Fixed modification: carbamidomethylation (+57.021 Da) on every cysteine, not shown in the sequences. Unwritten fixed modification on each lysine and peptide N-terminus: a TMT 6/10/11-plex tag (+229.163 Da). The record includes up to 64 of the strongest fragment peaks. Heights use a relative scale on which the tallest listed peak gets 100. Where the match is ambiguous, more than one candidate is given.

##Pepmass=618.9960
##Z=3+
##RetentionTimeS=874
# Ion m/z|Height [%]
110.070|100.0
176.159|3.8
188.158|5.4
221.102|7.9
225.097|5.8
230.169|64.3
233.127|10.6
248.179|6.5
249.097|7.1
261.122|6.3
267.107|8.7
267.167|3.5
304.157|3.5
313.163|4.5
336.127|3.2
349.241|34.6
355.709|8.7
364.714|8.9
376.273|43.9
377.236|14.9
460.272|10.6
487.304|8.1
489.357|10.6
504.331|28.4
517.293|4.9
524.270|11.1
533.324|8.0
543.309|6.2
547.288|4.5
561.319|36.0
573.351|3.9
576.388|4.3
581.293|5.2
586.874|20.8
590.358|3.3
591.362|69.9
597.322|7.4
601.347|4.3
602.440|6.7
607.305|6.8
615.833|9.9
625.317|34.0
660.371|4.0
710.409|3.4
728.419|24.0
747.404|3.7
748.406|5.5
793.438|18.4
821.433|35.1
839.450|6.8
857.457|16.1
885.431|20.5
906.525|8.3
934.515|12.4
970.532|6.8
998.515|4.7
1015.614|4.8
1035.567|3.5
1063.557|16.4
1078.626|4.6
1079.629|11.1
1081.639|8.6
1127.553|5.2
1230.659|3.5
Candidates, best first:
- FM[+15.9949]TPYIEHSQK - 0.99
Theoretical neutral mass: 1853.9752 Da
Bonds covered: 9 of 10
Observed mass: 1853.966 Da
Residues the ladder does not order: P4-Y5
What each peak is:
y_1 +K 376.27
y_2 +Q 504.33
y_3 +S 591.36
y_4 +H 728.42
y_4^2+ 364.71
y_5 +E 857.46
y_8 +PYI 1230.66
y_8^2+ 615.83
b_1 +F 377.24
b_2 +M[+15.9949] 524.27
b_3 +T 625.32
b_5 +PY 885.43
b_6 +I 998.52
b_7 +E 1127.55
y_2-NH3 487.30
y_3-H2O 573.35
y_4-H2O 710.41
y_4-H2O^2+ 355.71
y_5-H2O 839.45
b_2-CH4SO 460.27
b_3-CH4SO 561.32
b_3-H2O 607.31
b_5-CH4SO 821.43
b_6-CH4SO 934.52
b_7-CH4SO 1063.56
a_1 349.24
a_3 597.32
int HS 225.10
int PY-CO 233.13
int EH-H2O 249.10
int PY 261.12
int EH 267.11
imm(H) 110.07
intact tag 230.17

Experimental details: Proteolytic enzyme: trypsin. Fragmentation was carried out by HCD.